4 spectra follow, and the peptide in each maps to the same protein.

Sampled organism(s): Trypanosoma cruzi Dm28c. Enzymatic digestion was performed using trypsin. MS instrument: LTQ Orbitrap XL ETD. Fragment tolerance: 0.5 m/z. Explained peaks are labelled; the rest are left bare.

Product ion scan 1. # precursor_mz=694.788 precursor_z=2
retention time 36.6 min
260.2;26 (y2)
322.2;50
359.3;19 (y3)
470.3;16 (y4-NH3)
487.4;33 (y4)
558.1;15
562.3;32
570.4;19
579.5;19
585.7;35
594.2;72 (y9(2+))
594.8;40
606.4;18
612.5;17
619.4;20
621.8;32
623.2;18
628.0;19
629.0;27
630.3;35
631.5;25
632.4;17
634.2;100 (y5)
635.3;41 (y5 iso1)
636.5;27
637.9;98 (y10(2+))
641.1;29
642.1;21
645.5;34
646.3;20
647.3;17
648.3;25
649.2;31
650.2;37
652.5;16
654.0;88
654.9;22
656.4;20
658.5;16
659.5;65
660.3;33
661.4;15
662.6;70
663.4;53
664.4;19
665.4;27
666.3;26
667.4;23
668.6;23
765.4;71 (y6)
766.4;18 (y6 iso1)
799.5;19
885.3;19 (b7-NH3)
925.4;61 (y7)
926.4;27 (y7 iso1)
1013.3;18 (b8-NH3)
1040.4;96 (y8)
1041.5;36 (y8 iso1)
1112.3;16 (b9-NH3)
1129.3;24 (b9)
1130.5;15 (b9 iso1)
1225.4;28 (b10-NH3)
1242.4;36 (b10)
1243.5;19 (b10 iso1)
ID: NSM[Oxidation]DC[Carbamidomethyl]MM[Oxidation]QVIK
Confidence in the match: 90%
Alternatives: NSM[Oxidation]DC[Carbamidomethyl]M[Oxidation]MQVIK, 10%
Too few site-determining ions to place the modification firmly.

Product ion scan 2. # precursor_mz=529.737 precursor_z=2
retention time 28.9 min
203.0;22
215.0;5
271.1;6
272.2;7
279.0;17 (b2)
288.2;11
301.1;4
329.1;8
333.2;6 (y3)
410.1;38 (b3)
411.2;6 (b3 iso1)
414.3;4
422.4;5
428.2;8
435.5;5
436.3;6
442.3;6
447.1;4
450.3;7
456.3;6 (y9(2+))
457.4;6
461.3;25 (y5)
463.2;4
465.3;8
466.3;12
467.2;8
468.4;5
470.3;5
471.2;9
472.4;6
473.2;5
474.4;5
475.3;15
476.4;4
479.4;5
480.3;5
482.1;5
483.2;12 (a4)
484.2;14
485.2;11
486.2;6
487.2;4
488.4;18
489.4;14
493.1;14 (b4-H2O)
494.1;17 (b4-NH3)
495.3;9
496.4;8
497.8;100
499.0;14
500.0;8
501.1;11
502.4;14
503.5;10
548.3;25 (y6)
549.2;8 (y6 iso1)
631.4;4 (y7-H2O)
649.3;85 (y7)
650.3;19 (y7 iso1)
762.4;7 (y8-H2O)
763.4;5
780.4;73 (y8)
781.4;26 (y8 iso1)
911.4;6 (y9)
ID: M[Oxidation]MMTSGASVK
Confidence in the match: 90%
Alternatives: MM[Oxidation]MTSGASVK, 10%
Too few site-determining ions to place the modification firmly.

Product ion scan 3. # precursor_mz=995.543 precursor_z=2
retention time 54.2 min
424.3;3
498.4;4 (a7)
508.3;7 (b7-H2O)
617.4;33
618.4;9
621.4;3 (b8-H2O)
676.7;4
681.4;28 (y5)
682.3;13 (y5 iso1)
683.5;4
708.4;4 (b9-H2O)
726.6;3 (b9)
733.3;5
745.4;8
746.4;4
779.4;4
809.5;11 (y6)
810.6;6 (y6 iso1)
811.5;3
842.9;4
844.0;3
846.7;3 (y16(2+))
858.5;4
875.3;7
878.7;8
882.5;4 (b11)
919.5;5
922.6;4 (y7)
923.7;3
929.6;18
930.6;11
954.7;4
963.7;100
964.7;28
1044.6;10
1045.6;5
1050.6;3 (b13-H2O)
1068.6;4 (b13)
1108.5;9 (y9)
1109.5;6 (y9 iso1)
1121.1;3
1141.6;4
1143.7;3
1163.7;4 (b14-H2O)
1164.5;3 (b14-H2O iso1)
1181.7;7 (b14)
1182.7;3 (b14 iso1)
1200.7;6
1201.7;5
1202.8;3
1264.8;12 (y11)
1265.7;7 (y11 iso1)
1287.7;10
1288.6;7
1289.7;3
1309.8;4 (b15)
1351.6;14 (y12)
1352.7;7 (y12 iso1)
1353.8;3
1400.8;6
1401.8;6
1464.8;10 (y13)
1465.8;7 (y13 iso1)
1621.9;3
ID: GIAGAGVLSGVDALKPM[Oxidation]YVR
Confidence in the match: 99%

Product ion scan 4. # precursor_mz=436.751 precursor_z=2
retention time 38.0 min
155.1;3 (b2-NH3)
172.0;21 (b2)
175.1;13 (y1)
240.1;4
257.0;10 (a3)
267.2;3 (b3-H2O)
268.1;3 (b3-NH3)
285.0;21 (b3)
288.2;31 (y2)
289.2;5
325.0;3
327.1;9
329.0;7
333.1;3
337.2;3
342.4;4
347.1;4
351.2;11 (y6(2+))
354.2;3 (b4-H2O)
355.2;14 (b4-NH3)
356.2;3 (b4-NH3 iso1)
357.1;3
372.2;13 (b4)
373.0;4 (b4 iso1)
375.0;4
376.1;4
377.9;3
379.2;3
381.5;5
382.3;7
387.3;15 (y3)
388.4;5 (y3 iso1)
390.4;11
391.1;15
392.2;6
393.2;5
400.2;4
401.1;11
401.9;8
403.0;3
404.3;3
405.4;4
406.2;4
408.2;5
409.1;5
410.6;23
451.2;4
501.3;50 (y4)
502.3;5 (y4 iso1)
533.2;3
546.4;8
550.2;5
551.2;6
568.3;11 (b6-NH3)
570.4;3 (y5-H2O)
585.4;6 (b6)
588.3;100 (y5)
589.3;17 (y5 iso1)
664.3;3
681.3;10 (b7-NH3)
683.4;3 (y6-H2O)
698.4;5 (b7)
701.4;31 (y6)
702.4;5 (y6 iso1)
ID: GNLSNVLR
Confidence in the match: 99%

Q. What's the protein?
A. ADP/ATP translocase (TCDM_00508, V5BWX9).

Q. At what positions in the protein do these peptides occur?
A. GNLSNVLR (79-86), MMMTSGASVK (242-251), NSMDCMMQVIK (254-264), GIAGAGVLSGVDALKPMYVR (282-301).

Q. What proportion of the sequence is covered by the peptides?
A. Out of 314 residues, 49; that is 16%.